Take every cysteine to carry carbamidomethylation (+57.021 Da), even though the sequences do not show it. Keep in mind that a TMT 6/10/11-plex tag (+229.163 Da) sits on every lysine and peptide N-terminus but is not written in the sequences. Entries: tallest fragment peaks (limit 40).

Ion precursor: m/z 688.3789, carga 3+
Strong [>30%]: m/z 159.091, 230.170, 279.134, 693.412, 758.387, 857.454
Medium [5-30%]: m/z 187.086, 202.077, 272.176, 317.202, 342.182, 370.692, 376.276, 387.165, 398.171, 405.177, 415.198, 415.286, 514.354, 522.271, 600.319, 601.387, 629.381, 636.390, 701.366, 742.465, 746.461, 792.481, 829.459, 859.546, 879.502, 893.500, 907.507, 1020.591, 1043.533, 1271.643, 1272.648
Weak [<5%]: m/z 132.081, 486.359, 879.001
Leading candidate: SPGETGVWLDVGKPY
Match probability: 99%
Elemental formula: C90[13C]8H149N19[15N]2O27; Calculated monoisotopic mass: 2062.1141 Da; Mass error: +0.4 ppm; Matched intensity: 79%; Peptide ends: one end was not made by the enzyme; Order not shown by the fragments: P2-E4, P14-Y15
Ion assignments:
mz,ion
159.091,imm W
230.170,intact tag
279.134,y2
317.202,b1
415.198,internal-WLD
415.286,internal-GK
514.354,internal-VGK
600.319,b4
629.381,internal-DVGK
636.390,y3
693.412,y4
701.366,b5
758.387,b6
792.481,y5
829.459,a7
857.454,b7
907.507,y6
1020.591,y7
1043.533,b8
1271.643,b10
1272.648,b10 13C

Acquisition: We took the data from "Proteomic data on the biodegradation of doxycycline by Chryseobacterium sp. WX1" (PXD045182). Biological source: Chryseobacterium sp. P567. Enzymatic digestion was performed using trypsin. Precursors were fragmented using HCD; instrument: Orbitrap Exploris 480.